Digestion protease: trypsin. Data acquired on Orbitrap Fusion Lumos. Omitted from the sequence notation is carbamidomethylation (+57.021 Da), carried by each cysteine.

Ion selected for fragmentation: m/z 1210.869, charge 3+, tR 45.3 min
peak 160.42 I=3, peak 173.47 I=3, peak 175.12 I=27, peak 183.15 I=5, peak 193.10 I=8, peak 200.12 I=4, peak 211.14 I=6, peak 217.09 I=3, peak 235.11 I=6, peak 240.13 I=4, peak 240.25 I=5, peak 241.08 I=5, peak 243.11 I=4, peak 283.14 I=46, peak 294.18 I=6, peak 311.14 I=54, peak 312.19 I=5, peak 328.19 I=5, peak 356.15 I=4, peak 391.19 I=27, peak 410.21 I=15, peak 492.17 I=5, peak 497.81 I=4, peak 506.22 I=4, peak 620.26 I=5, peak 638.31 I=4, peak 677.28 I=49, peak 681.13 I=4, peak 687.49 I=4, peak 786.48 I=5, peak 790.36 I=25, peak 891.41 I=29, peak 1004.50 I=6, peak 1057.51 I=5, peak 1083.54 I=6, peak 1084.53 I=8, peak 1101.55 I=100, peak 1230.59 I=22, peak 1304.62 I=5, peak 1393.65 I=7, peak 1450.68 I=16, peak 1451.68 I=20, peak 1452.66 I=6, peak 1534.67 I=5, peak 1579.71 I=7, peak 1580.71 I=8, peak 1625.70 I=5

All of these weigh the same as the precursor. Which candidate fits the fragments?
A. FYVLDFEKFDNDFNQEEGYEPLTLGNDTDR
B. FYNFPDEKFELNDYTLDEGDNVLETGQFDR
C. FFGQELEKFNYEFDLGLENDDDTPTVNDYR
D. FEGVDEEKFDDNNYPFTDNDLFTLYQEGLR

A.

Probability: 99%
Marked peaks:
mz,ion
1101.55,y10
311.14,b2
677.28,y6
283.14,a2
891.41,y8
175.12,y1
391.19,y3
790.36,y7
1230.59,y11
1451.68,y13 13C
1450.68,y13
410.21,b3
1580.71,y14 13C
1084.53,y10-NH3
1579.71,y14
1393.65,y12
211.14,int. PL
1004.50,y9
294.18,int. PLT-H2O
1083.54,y10-H2O
328.19,int. VLD
183.15,int. PL-CO
312.19,int. PLT
1304.62,b10
492.17,int. FDND
620.26,y5
506.22,y4
638.31,b5
243.11,int. NQ